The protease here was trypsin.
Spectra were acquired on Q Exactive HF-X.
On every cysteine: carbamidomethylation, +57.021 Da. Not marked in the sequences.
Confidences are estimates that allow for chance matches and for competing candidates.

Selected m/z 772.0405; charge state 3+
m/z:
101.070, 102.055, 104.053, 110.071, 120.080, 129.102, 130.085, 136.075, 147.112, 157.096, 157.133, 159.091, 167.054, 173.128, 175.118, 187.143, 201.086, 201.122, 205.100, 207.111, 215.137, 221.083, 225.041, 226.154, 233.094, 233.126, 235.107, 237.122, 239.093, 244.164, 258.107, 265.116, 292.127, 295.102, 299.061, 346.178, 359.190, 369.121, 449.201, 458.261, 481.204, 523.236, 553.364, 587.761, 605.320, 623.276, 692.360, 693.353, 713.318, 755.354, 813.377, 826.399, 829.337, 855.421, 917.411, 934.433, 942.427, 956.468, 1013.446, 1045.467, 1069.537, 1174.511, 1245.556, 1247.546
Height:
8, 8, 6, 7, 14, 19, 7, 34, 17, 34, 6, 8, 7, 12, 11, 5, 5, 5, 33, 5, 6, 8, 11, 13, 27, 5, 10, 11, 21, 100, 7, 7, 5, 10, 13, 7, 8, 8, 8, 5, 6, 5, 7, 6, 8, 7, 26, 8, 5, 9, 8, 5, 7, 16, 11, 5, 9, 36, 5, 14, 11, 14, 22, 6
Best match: TMLVDHGYQEAITYSFVDPK
ID confidence: very high, 99%
Modifications: none; Formula: C105H156N24O33S; Calculated monoisotopic mass: 2313.0987 Da; Precursor error: +0.4 ppm; Matched intensity: 70%; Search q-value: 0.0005; Neutral mass: 2313.100 Da; Order not fixed by the main ion series: T1-M2, V4-Y8
Peaks accounted for: 147.112 -> y1; 244.164 -> y2; 359.190 -> y3; 458.261 -> y4; 605.320 -> y5; 692.360 -> y6; 855.421 -> y7; 956.468 -> y8; 1069.537 -> y9; 233.094 -> b2; 346.178 -> b3; 917.411 -> b8; 1045.467 -> b9; 523.236 -> b9^2+; 1174.511 -> b10; 587.761 -> b10^2+; 1245.556 -> b11; 623.276 -> b11^2+; 129.102 -> y1-H2O; 130.085 -> y1-NH3; 226.154 -> y2-H2O; 205.100 -> a2; 187.143 -> internal IT-CO; 201.086 -> internal EA; 207.111 -> internal SF-CO; 215.137 -> internal IT; 235.107 -> internal SF; 237.122 -> internal TY-CO; 258.107 -> internal QE; 265.116 -> internal TY; 292.127 -> internal YQ; 449.201 -> internal SFVD; 101.070 -> Imm-Q; 102.055 -> Imm-E; 104.053 -> Imm-M; 110.071 -> Imm-H; 120.080 -> Imm-F; 136.075 -> Imm-Y